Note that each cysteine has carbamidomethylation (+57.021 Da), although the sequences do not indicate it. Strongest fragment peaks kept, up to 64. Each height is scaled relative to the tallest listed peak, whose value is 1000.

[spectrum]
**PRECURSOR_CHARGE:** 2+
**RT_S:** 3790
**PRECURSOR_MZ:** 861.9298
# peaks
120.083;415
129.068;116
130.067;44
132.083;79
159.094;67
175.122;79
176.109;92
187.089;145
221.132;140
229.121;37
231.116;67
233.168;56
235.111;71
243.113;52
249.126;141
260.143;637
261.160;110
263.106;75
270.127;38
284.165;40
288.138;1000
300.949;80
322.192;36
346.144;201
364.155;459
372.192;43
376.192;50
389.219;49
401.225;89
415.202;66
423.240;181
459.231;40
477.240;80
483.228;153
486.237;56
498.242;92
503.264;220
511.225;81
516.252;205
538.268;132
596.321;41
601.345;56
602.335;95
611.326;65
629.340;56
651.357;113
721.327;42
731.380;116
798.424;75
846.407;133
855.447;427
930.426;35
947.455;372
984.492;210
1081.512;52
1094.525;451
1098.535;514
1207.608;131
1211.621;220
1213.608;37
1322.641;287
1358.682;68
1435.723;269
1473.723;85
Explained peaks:
261.16 → y2
389.22 → y3
503.26 → y4
602.34 → y5
731.38 → y6
846.41 → y7
947.46 → y8
1094.53 → y9
1207.61 → y10
1322.64 → y11
1435.72 → y12
288.14 → b2
401.23 → b3
516.25 → b4
629.34 → b5
372.19 → y3-NH3
486.24 → y4-NH3
930.43 → y8-NH3
270.13 → b2-H2O
498.24 → b4-H2O
611.33 → b5-H2O
260.14 → a2
601.35 → a5
221.13 → internal-FT-CO
229.12 → internal-LD
231.12 → internal-FT-H2O
243.11 → internal-NQ
249.13 → internal-FT
346.14 → internal-FTD-H2O
364.16 → internal-FTD
376.19 → internal-DLF
415.20 → internal-WLD
477.24 → internal-DLFT
120.08 → imm. F
159.09 → imm. W
Peptide call: TWLDLFTDEVNQNK
Estimated confidence: confident, 99%
Next best: -
Mods: none | Calculated monoisotopic mass: 1721.8261 Da | Matched intensity: 65% | Backbone bonds with an ion: 11 of 13 | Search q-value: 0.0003 | Protein's organism: Carnobacterium divergens | Observed mass: 1721.845 Da

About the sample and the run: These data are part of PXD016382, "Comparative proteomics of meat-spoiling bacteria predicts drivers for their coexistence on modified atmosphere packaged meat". Proteolytic enzyme: trypsin. Fragment spectra were generated by HCD and measured on Q Exactive HF-X.